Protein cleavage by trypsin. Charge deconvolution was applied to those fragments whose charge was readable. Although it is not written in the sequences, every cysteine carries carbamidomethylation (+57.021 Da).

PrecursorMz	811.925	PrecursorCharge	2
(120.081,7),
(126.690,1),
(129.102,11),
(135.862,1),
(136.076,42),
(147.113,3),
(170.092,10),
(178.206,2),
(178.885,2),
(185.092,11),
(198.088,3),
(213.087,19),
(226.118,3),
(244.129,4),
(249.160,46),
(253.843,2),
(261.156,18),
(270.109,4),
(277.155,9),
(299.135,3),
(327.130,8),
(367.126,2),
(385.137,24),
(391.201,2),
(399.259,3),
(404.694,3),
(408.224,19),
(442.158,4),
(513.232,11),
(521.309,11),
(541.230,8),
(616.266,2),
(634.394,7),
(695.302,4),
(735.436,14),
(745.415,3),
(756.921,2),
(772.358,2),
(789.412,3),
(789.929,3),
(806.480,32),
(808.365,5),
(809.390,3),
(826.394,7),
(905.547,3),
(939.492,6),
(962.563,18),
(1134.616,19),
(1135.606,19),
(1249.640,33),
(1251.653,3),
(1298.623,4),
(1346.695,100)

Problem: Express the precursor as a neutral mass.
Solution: 1621.835 Da [(m/z − 1.00728) × 2].

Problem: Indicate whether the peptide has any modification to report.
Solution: No, none.

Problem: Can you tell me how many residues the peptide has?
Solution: A total of 15 residues.

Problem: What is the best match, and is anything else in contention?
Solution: YLPDGDGVATLLFNK [high, 99%]

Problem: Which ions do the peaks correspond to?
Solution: [(120.081, "imm F"), (129.102, "y_1-H2O+"), (136.076, "imm Y"), (147.113, "y_1+"), (185.092, "int(PD-CO)"), (213.087, "int(PD)"), (244.129, "y_2-NH3+"), (249.160, "a_2+"), (261.156, "y_2+"), (270.109, "int(PDG)"), (277.155, "b_2+"), (385.137, "int(PDGD)"), (391.201, "y_3-NH3+"), (399.259, "int(ATLL)"), (408.224, "y_3+"), (442.158, "int(PDGDG)"), (521.309, "y_4+"), (634.394, "y_5+"), (735.436, "y_6+"), (806.480, "y_7+"), (905.547, "y_8+"), (962.563, "y_9+"), (1134.616, "y_11+"), (1249.640, "y_12+"), (1346.695, "y_13+")]

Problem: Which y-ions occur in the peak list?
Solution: y1, y2, y3, y4, y5, y6, y7, y8, y9, y11, y12 and y13.